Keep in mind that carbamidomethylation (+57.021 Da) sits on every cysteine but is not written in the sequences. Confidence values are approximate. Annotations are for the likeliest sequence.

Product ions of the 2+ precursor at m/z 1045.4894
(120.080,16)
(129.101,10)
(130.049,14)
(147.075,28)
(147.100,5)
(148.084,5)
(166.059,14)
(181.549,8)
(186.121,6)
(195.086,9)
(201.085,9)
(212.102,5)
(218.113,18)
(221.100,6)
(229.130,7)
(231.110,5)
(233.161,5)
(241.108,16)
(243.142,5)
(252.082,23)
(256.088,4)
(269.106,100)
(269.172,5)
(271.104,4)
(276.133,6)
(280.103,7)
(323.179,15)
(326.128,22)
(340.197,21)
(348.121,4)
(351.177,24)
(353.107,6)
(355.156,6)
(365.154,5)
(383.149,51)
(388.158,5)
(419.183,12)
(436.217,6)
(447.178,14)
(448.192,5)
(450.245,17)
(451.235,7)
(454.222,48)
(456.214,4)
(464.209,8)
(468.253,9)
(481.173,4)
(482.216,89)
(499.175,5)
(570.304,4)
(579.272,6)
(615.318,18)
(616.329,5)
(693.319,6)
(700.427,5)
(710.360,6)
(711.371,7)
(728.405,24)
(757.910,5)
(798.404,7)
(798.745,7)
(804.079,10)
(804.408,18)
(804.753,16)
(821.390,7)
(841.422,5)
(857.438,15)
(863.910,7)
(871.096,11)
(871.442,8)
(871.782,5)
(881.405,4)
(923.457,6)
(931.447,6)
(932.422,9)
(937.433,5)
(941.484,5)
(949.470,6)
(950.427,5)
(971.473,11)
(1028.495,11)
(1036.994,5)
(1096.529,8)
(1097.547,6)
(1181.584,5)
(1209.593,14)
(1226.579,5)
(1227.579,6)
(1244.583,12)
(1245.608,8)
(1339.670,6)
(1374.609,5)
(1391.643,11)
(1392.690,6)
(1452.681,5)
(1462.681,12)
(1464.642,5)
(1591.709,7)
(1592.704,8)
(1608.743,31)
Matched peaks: 120.080 [imm. F]; 130.049 [y1-NH3]; 147.075 [y1]; 186.121 [int GK]; 195.086 [int HG]; 201.085 [y2-NH3]; 212.102 [int PGG]; 218.113 [y2]; 241.108 [a2]; 269.106 [b2]; 276.133 [int QF]; 326.128 [b3]; 340.197 [int PGGK]; 351.177 [int HGGV]; 355.156 [a4]; 383.149 [b4]; 454.222 [a5]; 464.209 [b5-H2O]; 468.253 [int PGGKQ]; 482.216 [b5]; 579.272 [b6]; 693.319 [b8]; 931.447 [b10-H2O]; 932.422 [b10-NH3]; 949.470 [b10]; 971.473 [y19-NH3++]; 1036.994 [parent-NH3++]; 1096.529 [b11]; 1452.681 [b14]; 1591.709 [y15-NH3]; 1592.704 [y15-NH3 M+1]; 1608.743 [y15]
Possible identities:
  MHGGVPGGKQFIENGSEFAQ (near certain, 99%)
Modifications: none; Molecular formula: C91H136N26O29S; Monoisotopic mass: 2088.9687 Da; Mass error: -2.1 ppm; Protein: Extracellular glycoprotein lacritin (LACRT, Q9GZZ8); Protein positions: 106-125; Protein's organism: Homo sapiens; Observed mass: 2088.964 Da

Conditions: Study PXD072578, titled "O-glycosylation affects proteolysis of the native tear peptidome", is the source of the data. Source species: Homo sapiens. Experimental condition: material: tear fluid; extract: endogenous peptides (10 kDa filtrate). The experiment did not involve protease digestion of the sample. The peptide ions were fragmented by HCD; the mass spectrometer was Orbitrap Eclipse.